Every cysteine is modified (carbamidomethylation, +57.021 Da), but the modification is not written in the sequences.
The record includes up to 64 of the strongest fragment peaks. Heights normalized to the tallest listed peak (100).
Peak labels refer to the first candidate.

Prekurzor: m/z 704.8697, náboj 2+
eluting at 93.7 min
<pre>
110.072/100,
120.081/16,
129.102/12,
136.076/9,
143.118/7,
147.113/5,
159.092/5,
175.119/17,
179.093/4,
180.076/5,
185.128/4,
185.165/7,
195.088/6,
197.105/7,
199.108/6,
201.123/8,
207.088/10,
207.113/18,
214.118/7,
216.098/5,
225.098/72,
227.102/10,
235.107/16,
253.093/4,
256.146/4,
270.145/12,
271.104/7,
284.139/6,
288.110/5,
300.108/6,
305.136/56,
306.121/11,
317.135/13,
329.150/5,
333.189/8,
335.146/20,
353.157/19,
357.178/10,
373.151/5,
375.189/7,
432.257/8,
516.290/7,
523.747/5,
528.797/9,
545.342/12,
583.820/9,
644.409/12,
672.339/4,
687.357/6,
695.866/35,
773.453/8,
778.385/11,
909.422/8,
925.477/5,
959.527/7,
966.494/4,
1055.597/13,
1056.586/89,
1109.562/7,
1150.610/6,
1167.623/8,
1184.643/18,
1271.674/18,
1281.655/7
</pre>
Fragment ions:
175.119,y_1
333.189,y_3
432.257,y_4
545.342,y_5
644.409,y_6
773.453,y_7
959.527,y_8
1056.586,y_9
528.797,y_9++
1184.643,y_10
1271.674,y_11
225.098,b_2
353.157,b_3
1167.623,y_10-NH3
583.820,y_10-H2O++
207.088,b_2-H2O
335.146,b_3-H2O
197.105,a_2
695.866,parent-H2O++
216.098,internal-SQ
256.146,internal-PW-CO
284.139,internal-PW
110.072,imm H
159.092,imm W
Best match: HSQPWQ(deam)VLVASR
Confidence: 99%
PTMs: deamidation on Q6; Molecular formula: C63H97N19O18; Calculated mass: 1407.7259 Da; Protein match: Prostate-specific antigen (KLK3, P07288); Residues: 34-45; Species: Homo sapiens; Observed mass: 1407.725 Da; Stretches of unproven order: A10-S11

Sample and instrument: Sample organism: Homo sapiens. Conditions of this sample: material: prostate tissue, formalin-fixed paraffin-embedded; method: Super-SILAC spike-in standard, SAX fractionation, Q Exactive; extract: whole cell protein extract, FASP digest. Peptides were produced with trypsin as the protease. Ions fragmented via HCD.